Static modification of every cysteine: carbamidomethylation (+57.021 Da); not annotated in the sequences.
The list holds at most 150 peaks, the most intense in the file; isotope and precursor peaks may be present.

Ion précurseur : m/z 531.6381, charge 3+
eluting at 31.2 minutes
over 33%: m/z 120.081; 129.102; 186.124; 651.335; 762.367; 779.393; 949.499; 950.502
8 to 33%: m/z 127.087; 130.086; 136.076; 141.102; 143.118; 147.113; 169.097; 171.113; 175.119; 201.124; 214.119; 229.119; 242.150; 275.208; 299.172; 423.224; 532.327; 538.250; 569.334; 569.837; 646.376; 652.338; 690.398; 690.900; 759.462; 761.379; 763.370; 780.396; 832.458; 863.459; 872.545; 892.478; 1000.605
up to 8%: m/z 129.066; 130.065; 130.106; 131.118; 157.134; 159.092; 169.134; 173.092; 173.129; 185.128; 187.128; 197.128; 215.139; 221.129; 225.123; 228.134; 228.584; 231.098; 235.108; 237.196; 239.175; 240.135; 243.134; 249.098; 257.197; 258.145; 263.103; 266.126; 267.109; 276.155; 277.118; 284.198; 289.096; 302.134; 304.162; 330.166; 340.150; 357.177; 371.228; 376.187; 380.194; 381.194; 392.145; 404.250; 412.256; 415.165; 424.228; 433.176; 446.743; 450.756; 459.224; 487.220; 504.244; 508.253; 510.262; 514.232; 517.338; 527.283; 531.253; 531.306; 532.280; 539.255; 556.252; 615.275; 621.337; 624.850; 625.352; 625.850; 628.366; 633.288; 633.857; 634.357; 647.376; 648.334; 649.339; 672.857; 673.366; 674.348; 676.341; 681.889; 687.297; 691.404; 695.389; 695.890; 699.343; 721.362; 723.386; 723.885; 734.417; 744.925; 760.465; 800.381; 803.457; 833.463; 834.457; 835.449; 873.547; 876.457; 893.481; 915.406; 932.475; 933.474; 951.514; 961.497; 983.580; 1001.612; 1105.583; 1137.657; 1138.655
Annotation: 147.113 is y1, 275.208 is y2, 404.250 is y3, 517.338 is y4, 646.376 is y5, 759.462 is y6, 872.545 is y7, 1000.605 is y8, 1137.657 is y9, 569.334 is y9(2+), 633.857 is y10(2+), 690.398 is y11(2+), 214.119 is b2, 721.362 is b6, 129.102 is y1-H2O, 130.086 is y1-NH3, 257.197 is y2-H2O, 628.366 is y5-H2O, 371.228 is y6-H2O(2+), 983.580 is y8-NH3, 624.850 is y10-H2O(2+), 681.889 is y11-NH3(2+), 651.335 is b11-NH3(2+), 186.124 is a2, 380.194 is int LEH, 508.253 is int LEHQ, 130.106 is y1-H2O+i, 187.128 is a2+i, 569.837 is y9(2+)+i, 625.352 is y10-H2O(2+)+i, 625.850 is y10-H2O(2+)+2i, 634.357 is y10(2+)+i, 647.376 is y5+i, 690.900 is y11(2+)+i, 691.404 is y11(2+)+2i, 760.465 is y6+i, 873.547 is y7+i, 1001.612 is y8+i, 1138.655 is y9+i
Best hit: NVLEHQLLELEKK
Probability correct: 99%
PTMs: none; Monoisotopic mass: 1591.8934 Da; Precursor mass error: -0.6 ppm; Intensity explained: 33%; Backbone bonds with an ion: 11 of 12; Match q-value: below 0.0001
Probably mixed in: LGIQLDFEK (2+, m/z 531.80): 171.113 is b2, 276.155 is y2, 284.198 is b3, 412.256 is b4, 423.224 is y3, 538.250 is y4, 779.393 is y6, 892.478 is y7, 949.499 is y8

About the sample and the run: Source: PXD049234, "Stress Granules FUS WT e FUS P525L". Derived from Homo sapiens. Conditions of this sample: material: stress granule immunoprecipitate; genotype: FUS wild type; treatment: anti-GFP pull-down (GFP-G3BP1); stress: sodium arsenite 0.5 mM. Enzyme: trypsin. Which instrument and fragmentation? Orbitrap Exploris 480 and HCD.